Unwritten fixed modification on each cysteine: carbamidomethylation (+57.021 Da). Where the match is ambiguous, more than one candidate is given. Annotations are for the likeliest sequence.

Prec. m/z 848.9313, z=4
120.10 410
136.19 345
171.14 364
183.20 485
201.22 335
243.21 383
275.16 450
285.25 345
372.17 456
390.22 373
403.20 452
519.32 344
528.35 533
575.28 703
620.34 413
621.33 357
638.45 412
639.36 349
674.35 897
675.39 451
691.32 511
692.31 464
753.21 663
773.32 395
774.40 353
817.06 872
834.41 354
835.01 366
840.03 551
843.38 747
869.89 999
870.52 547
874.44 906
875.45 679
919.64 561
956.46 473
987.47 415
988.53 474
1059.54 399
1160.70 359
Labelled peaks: y8 (874.44), y16 2+ (869.89), y17 2+ (919.64), b2 (171.14), b3 (285.25), b8 (843.38), b9 (956.46), Y immonium (136.19)
Likeliest peptide: VANDQSIDLVVDANTVAYNSSDVKDITADVLK
Certainty: 90%
Theoretical neutral mass: 3391.6995 Da; Backbone bonds with an ion: 7 of 31; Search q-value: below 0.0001; Observed mass: 3391.696 Da; Order taken from the database: V1-A2, D4-D8, V10-T15, A17-K24, D25-K32

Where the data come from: Conditions of this sample: organism: Salmonella enterica serovar Typhimurium; material: cells; medium: M9CA medium with glucose. Digest: trypsin. Instrument for these spectra: Orbitrap Fusion Lumos. Expect fragment mass errors of up to 0.5 m/z.